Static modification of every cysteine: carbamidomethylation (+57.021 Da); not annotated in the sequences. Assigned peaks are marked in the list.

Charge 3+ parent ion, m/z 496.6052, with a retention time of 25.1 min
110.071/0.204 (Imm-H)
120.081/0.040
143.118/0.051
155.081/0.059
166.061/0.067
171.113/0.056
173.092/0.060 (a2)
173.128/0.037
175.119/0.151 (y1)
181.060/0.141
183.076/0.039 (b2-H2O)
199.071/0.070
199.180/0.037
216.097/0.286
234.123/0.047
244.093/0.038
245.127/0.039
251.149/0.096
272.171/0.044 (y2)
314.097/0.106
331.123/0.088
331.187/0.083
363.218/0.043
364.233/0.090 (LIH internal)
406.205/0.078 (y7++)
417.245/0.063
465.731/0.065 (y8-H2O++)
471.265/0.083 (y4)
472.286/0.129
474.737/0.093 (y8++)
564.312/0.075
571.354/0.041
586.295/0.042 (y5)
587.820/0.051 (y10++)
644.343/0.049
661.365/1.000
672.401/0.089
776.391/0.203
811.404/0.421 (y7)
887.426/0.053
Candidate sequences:
  EAILIHPQDAQPR (99%)
PTMs: none | Theoretical neutral mass: 1486.7892 Da | Intensity explained: 31% | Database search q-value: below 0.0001

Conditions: Proteins were proteolysed with trypsin. Instrument used: Q Exactive. Fragmentation used: HCD.